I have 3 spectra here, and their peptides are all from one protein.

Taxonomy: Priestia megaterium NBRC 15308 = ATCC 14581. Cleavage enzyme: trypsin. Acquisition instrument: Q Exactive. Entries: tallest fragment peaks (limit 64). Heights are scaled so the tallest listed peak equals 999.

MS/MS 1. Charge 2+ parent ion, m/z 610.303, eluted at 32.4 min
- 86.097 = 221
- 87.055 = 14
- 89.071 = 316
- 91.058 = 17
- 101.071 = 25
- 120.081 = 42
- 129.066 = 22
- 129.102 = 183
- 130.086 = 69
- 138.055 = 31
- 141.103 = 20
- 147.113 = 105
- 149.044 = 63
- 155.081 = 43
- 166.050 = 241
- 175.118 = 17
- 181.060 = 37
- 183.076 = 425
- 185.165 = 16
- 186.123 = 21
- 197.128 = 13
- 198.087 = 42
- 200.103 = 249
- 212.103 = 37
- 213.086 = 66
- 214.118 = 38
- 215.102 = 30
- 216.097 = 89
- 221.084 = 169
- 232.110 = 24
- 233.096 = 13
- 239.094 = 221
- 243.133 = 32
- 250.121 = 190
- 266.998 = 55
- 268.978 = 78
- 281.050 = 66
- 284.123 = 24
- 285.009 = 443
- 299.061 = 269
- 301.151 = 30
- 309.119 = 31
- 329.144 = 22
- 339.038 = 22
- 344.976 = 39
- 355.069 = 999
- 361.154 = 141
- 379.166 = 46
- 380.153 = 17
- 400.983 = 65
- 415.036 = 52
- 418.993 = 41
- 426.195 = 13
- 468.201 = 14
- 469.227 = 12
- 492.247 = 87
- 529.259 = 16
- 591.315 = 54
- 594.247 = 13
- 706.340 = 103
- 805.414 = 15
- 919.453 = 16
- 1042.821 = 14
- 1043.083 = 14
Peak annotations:
m/z 147.113: y1 +K
m/z 250.121: y2 +C
m/z 379.166: y3 +E
m/z 492.247: y4 +I
m/z 591.315: y5 +V
m/z 706.340: y6 +D
m/z 805.414: y7 +V
m/z 919.453: y8 +N
m/z 200.103: b2 +AQ
m/z 301.151: b3 +T
m/z 129.102: y1-H2O
m/z 130.086: y1-NH3
m/z 232.110: y2-H2O
m/z 233.096: y2-NH3
m/z 361.154: y3-H2O
m/z 183.076: b2-NH3
m/z 284.123: b3-NH3
m/z 329.144: internal-NVD
m/z 86.097: L/I immonium
m/z 87.055: N immonium
m/z 101.071: Q immonium
Possible identities:
1) AQTNVDVIECK, probability 99%

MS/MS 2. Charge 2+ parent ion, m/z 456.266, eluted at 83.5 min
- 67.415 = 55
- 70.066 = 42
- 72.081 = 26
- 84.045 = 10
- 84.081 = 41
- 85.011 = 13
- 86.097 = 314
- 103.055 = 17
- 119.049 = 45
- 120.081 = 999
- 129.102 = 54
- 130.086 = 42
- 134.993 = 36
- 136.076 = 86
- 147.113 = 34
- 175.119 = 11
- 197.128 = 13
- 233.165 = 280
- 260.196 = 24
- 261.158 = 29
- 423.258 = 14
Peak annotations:
m/z 147.113: y1 +K
m/z 260.196: y2 +I
m/z 423.258: y3 +Y
m/z 261.158: b2 +FL
m/z 129.102: y1-H2O
m/z 130.086: y1-NH3
m/z 233.165: a2
m/z 84.081: K-NH3 immonium
m/z 86.097: L/I immonium
m/z 120.081: F immonium
m/z 136.076: Y immonium
Possible identities:
1) FLLDYIK, probability 90%

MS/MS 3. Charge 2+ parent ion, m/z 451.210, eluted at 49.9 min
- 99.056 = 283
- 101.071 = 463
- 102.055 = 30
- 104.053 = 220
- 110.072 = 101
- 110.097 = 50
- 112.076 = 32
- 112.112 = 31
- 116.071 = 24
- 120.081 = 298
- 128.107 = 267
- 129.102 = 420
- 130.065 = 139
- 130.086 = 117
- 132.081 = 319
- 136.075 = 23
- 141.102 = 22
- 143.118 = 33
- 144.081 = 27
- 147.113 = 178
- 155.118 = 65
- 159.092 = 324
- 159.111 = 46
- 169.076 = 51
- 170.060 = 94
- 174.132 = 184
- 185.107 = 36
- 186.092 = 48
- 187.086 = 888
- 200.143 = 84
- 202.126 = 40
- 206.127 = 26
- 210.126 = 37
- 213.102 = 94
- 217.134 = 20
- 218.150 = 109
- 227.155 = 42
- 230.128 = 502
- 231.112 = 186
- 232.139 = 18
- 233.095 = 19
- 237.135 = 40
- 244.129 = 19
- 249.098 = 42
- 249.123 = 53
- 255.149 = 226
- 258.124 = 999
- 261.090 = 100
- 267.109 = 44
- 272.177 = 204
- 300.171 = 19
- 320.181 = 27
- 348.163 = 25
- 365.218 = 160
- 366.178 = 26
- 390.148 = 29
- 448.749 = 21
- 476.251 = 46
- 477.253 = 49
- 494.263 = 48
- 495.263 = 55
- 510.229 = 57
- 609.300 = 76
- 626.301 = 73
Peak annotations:
m/z 147.113: y1 +K
m/z 218.150: y2 +A
m/z 365.218: y3 +F
m/z 494.263: y4 +E
m/z 129.102: y1-H2O
m/z 130.086: y1-NH3
m/z 476.251: y4-H2O
m/z 390.148: b3-H2O
m/z 102.055: a1
m/z 249.123: a2
m/z 104.053: M immonium
m/z 120.081: F immonium
Possible identities:
1) EFMEFAK, probability 98%

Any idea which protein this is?
N-acetyldiaminopimelate deacetylase (BG04_3625, A0A0B6AQM5).

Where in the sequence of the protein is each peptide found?
FLLDYIK (29-35), EFMEFAK (299-305), AQTNVDVIECK (306-316).

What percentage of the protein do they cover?
The covered part amounts to 25 of 375 residues (7%).